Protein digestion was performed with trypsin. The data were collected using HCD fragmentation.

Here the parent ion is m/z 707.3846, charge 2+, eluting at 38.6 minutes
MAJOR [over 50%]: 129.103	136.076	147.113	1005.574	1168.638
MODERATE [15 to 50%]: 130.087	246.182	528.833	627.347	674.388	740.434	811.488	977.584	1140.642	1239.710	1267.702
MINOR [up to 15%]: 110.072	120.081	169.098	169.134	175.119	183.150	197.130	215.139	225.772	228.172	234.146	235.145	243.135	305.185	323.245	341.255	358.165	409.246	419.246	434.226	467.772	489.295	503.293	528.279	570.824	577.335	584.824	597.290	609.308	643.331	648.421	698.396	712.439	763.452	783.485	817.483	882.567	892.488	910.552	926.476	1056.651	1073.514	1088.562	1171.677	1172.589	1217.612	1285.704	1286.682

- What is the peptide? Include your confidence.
  1) KLVFSELYEASK (0.99)

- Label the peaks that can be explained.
    147.113 y1
  234.146 y2
  305.185 y3
  434.226 y4
  597.290 y5
  1073.514 y9
  1172.589 y10
  643.331 y11²⁺
  341.255 b3
  817.483 b7
  409.246 b7²⁺
  129.103 y1-H2O
  130.087 y1-NH3
  323.245 b3-H2O
  120.081 F immonium
  136.076 Y immonium

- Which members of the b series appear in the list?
  b3 and b7.

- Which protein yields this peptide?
  DNA-directed RNA polymerase subunit beta (rpoB, Q9XPS7), residues 904 to 915 (other genes whose proteins hold it: 1).